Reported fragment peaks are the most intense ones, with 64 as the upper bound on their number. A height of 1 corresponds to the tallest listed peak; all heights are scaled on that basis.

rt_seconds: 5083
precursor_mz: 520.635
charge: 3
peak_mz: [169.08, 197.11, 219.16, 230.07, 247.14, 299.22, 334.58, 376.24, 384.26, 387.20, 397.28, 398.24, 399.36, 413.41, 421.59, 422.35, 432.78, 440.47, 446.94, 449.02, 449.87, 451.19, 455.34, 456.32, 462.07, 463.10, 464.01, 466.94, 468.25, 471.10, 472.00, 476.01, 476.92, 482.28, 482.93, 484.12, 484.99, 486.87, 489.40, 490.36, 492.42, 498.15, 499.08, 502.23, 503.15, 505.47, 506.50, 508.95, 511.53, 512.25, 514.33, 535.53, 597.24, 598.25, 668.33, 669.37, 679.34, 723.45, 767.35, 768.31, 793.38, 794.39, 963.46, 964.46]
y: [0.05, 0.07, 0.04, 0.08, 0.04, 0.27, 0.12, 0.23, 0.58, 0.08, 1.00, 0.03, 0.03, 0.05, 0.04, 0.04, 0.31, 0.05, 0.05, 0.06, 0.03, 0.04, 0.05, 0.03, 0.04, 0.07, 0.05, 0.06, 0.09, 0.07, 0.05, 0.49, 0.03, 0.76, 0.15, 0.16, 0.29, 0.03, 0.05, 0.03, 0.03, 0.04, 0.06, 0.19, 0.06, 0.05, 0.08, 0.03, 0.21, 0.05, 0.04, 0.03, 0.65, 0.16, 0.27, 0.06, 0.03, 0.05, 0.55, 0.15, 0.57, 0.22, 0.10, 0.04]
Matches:
1. [+229.1629]-FYQVPVPLPDR (0.90)
PTMs: a TMT 6/10/11-plex tag on the N-terminus | Calculated monoisotopic mass: 1558.8711 Da | Explained intensity: 65% | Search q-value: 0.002 | Organism: Homo sapiens | Measured neutral mass: 1558.883 Da | Residues whose order the peaks leave open: F1-Q3, P7-L8, P9-R11
Assigned peaks: 299.22 y5(2+), 334.58 b3(2+), 384.26 b4(2+), 387.20 y3, 397.28 y7(2+), 432.78 b5(2+), 446.94 y8(2+), 482.28 b6(2+), 502.23 y9-NH3(2+) or y9-H2O(2+), 512.25 a2, 597.24 y5, 598.25 y5 isotope, 668.33 b3, 669.37 b3 isotope, 679.34 y6-NH3, 767.35 b4, 768.31 b4 isotope, 793.38 y7, 794.39 y7 isotope, 963.46 b6, 964.46 b6 isotope

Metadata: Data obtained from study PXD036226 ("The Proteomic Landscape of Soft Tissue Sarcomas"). Species: Homo sapiens. FFPE deparaffinisation, heat lysis, FASP trypsin digestion, TMT 11-plex labelling with pooled reference (131C), high-pH reversed-phase fractionation into 10 fractions, nanoLC on C18 50 cm, Orbitrap Fusion Lumos SPS-MS3. Cleaved with trypsin. Setup: Orbitrap Fusion Lumos, CID. Fragments were measured at unit resolution, so match them within 0.5 m/z.